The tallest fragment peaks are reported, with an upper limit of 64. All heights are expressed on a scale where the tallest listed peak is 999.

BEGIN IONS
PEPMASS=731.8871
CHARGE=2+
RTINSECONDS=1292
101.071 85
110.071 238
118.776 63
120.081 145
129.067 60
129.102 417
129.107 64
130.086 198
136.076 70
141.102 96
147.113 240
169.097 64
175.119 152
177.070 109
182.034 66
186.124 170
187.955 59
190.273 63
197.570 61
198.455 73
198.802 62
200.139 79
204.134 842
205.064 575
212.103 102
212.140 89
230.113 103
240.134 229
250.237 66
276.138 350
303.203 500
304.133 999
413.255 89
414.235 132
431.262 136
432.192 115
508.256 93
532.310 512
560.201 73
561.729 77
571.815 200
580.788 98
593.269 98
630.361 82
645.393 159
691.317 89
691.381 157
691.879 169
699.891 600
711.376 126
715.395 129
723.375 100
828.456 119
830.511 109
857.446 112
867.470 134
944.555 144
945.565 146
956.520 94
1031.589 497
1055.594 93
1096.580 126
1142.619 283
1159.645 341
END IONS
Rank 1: M[Oxidation]GVQSNK[Carbamidomethyl]ITQVGK (very likely, 90%)
Modified residues: oxidation on M1 and carbamidomethylation on K7; Monoisotopic mass: 1461.7610 Da; Precursor error: -0.9 ppm; Backbone bonds with an ion: 11 of 12; Neutral mass: 1461.760 Da
Ions assigned: {"101.071": "Q immonium", "129.102": "y1-H2O", "130.086": "y1-NH3", "147.113": "y1", "177.070": "a2", "186.124": "y2-H2O", "204.134": "y2", "205.064": "b2", "212.103": "int(TQ-H2O)", "230.113": "int(TQ)", "240.134": "b3-CH4SO", "276.138": "a3", "303.203": "y3", "304.133": "b3", "414.235": "y4-NH3", "431.262": "y4", "432.192": "b4", "532.310": "y5", "571.815": "y10-NH3 2+", "580.788": "b10 2+", "645.393": "y6", "699.891": "parent-CH4SO 2+", "723.375": "parent-NH3 2+", "830.511": "y7", "867.470": "b8-CH4SO", "944.555": "y8", "945.565": "y8 isotope", "1031.589": "y9", "1096.580": "b10-CH4SO", "1142.619": "y10-NH3", "1159.645": "y10"}

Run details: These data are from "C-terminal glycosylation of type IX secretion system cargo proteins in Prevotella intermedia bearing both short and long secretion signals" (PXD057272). Source organism: Prevotella intermedia ATCC 25611 = DSM 20706. Recorded for this sample: strain: ATCC 25611; medium: brain-heart infusion and tryptic soy broth with hemin, vitamin K and cysteine; time: 24 h growth. The proteins had been digested by trypsin. The instrument used was Orbitrap Fusion Lumos.